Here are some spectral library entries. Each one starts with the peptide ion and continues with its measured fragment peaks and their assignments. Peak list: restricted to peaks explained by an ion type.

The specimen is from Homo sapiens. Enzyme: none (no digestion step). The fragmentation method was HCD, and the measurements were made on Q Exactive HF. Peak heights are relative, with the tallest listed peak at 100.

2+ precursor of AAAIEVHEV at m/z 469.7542
143.082=100.0 b2
115.087=88.9 a2
86.097=75.3 Imm-L/I
72.082=53.9 Imm-V
384.189=46.2 y3
157.134=42.9 internal AI-CO
214.119=36.1 b3
612.301=27.7 y5
110.072=27.0 Imm-H
366.178=22.1 y3-H2O
185.129=16.8 internal AI
84.045=16.6 Imm-E-H2O
483.258=16.1 y4
267.110=14.6 internal HE
237.135=13.5 internal VH
725.386=12.8 y6
796.422=11.3 y7
229.119=10.2 y2-H2O
594.291=9.5 y5-H2O
479.261=8.0 internal IEVH
495.221=7.8 internal EVHE
102.056=7.6 Imm-E
Assignment confidence: near certain, 99%

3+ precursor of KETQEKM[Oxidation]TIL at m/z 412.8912
86.097=100.0 Imm-L/I
132.103=48.4 y1
240.135=9.2 b2-H2O
487.736=9.1 b8-H2O 2+
102.056=7.5 Imm-E
215.140=7.4 internal TI
744.393=6.7 b6
241.119=5.8 b2-NH3
496.741=4.8 b8 2+
187.145=4.5 internal TI-CO
197.129=4.2 internal TI-H2O
258.145=3.7 b2
616.297=3.5 b5
101.108=3.2 a1
101.072=2.9 Imm-Q
Assignment confidence: near certain, 99%

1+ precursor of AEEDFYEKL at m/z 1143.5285
260.198=100.0 y2
201.088=79.2 b2
240.135=78.7 internal EK-H2O
445.157=72.0 b4
592.227=67.0 b5
552.305=56.2 y4
564.232=50.6 a5
755.291=40.2 b6
136.076=40.0 Imm-Y
699.373=39.0 y5
293.114=38.2 internal YE
392.147=36.3 internal EDF
389.241=33.9 y3
311.140=33.3 internal FY
330.131=32.1 b3
371.230=29.0 y3-H2O
120.081=27.7 Imm-F
258.146=24.8 internal EK
283.145=24.8 internal FY-CO
245.078=23.1 internal ED
426.167=22.6 internal DFY
440.183=22.5 internal FYE
84.082=22.4 Imm-K-NH3
263.104=21.0 internal DF
427.147=20.9 b4-H2O
421.209=19.8 internal YEK
555.211=19.3 internal EDFY
884.334=18.3 b7
727.295=17.3 a6
574.217=16.4 b5-H2O
173.093=16.4 a2
374.120=15.6 internal EED
356.109=15.5 internal EED-H2O
Assignment confidence: near certain, 99%

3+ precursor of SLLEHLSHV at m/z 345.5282
173.129=100.0 a2
86.097=73.3 Imm-L/I
296.665=29.9 y5 2+
110.072=25.6 Imm-H
72.082=18.7 Imm-V
215.140=14.7 internal LE-CO
342.178=13.4 y3
352.181=11.2 y6-H2O 2+
417.729=11.2 y7 2+
255.146=9.8 y2
592.322=9.0 y5
455.263=8.2 y4
201.124=7.9 b2
380.194=7.0 internal LEH
118.087=6.2 y1
243.135=5.7 internal LE
225.099=5.5 internal SH
251.151=5.0 internal HL
361.186=4.6 y6 2+
338.184=4.6 internal HLS
102.056=4.0 Imm-E
721.366=3.7 y6
Assignment confidence: near certain, 99%